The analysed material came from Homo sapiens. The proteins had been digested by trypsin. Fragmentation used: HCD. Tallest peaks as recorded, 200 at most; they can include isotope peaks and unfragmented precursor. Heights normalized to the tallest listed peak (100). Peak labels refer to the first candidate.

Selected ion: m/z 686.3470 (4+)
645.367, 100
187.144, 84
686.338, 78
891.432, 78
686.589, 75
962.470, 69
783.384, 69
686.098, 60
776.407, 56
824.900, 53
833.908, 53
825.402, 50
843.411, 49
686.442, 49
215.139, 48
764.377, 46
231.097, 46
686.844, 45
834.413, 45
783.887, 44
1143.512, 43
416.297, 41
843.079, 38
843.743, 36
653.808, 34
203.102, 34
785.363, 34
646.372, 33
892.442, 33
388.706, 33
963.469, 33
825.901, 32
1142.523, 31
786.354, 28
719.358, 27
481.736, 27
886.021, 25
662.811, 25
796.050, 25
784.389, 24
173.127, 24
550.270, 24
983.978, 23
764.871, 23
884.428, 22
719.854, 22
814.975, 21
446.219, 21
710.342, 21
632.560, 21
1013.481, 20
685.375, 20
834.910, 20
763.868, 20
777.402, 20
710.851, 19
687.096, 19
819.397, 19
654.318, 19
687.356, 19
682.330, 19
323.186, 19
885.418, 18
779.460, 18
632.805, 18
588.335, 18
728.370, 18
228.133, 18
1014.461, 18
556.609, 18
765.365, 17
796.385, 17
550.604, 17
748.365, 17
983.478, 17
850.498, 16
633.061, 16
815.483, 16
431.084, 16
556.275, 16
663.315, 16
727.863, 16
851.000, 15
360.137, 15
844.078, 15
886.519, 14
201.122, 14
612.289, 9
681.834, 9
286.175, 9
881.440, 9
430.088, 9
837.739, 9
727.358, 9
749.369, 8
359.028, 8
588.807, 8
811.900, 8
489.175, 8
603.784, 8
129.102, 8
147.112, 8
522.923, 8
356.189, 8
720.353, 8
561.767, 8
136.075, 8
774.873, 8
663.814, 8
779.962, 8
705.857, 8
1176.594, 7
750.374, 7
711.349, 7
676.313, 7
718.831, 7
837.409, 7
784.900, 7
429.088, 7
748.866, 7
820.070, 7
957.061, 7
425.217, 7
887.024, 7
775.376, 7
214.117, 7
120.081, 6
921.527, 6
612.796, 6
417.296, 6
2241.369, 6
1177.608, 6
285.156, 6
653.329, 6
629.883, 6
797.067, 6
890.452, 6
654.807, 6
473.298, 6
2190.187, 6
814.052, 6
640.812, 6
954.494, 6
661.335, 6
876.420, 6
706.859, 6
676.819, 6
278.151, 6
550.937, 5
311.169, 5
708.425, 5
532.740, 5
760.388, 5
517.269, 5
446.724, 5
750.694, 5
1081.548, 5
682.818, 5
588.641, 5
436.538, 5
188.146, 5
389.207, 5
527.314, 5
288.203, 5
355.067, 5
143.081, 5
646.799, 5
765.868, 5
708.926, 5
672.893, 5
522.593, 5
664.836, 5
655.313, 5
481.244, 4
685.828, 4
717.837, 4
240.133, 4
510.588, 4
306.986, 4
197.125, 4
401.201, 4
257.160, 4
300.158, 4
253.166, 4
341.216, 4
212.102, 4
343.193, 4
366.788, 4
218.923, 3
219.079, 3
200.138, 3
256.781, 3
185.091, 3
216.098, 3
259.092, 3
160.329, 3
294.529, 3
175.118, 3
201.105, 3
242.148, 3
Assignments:
- 147.112: y1 +K
- 416.297: y3 +LR
- 645.367: y6 +GGD
- 323.186: y6++
- 776.407: y7 +M
- 388.706: y7++
- 891.432: y8 +D
- 446.219: y8++
- 962.470: y9 +A
- 481.736: y9++
- 1176.594: y11 +TL
- 588.807: y11++
- 819.397: y22+++
- 843.079: y23+++ +A
- 632.560: y23++++
- 215.139: b2 +TL
- 286.175: b3 +A
- 561.767: b10++
- 612.289: b11++ +T
- 662.811: b12++ +T
- 719.358: b13++ +L
- 783.384: b14++ +Q
- 522.593: b14+++
- 833.908: b15++ +T
- 556.275: b15+++
- 890.452: b16++ +L
- 983.478: b18++ +AD
- 129.102: y1-H2O
- 200.138: y3-NH3++
- 257.160: y4-H2O++
- 197.125: b2-H2O
- 748.365: b7-NH3
- 653.808: b12-H2O++
- 710.342: b13-H2O++
- 774.873: b14-NH3++
- 824.900: b15-H2O++
- 881.440: b16-H2O++
- 187.144: a2
- 681.834: p-NH3++++
- 686.098: p++++
- 143.081: internal-AA
- 185.091: internal-TT-H2O
- 203.102: internal-TT
- 242.148: internal-LQ
- 343.193: internal-TLQ
- 401.201: internal-TLAD
- 188.146: a2 isotope
- 389.207: y7++ isotope
- 446.724: y8++ isotope
- 522.923: b14+++ isotope
- 556.609: b15+++ isotope
- 612.796: b11++ isotope
- 632.805: y23++++ isotope
- 633.061: y23++++ 2nd isotope
- 646.372: y6 isotope
- 663.315: b12++ isotope
- 663.814: b12++ 2nd isotope
- 719.854: b13++ isotope
- 720.353: b13++ 2nd isotope
- 749.369: b7-NH3 isotope
- 750.374: b7-NH3 2nd isotope
- 775.376: b14-NH3++ isotope
- 783.887: b14++ isotope
- 784.389: b14++ 2nd isotope
- 825.402: b15-H2O++ isotope
- 825.901: b15-H2O++ 2nd isotope
- 834.413: b15++ isotope
- 834.910: b15++ 2nd isotope
- 843.411: y23+++ isotope
- 843.743: y23+++ 2nd isotope
- 844.078: y23+++ 3rd isotope
- 892.442: y8 isotope
- 963.469: y9 isotope
- 983.978: b18++ isotope
Candidate: TLAAHDRDNQTTLQTLADMGGDLRK isolated at M+1
Probability: 90%
Also possible: none
Modifications: none
Intensity explained: 53%
Cleavages seen: 14 of 24
Protein: Probable E3 ubiquitin-protein ligase HERC1 (HERC1, Q15751)
Location: 3394-3418
Neutral mass: 2741.359 Da (M+1 peak)
Order not fixed by the main ion series: T1-L2, A4-Q10, G20-D22, L23-R24